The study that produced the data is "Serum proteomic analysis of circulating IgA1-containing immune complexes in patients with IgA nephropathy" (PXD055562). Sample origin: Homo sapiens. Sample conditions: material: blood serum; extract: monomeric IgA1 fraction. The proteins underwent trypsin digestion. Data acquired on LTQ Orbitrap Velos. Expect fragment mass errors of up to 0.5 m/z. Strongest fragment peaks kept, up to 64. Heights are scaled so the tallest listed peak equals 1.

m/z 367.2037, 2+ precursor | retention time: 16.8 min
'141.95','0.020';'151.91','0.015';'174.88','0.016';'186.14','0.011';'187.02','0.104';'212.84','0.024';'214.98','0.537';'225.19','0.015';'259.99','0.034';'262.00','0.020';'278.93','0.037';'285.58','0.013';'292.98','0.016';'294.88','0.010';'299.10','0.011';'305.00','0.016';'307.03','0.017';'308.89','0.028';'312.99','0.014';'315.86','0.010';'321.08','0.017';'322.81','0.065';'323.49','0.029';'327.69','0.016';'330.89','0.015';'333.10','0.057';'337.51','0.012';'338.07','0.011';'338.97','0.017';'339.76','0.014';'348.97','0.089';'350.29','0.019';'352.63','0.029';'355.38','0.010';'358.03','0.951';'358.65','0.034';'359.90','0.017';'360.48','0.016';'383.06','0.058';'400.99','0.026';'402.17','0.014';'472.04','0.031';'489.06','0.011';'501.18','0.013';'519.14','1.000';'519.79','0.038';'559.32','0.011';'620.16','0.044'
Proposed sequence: SSSNIIL
Confidence in the match: 15%
Also possible: SSSNLLI (15%)
The I/L forms fit the peaks equally well.
Matched peaks, assuming the first: no ion series assigned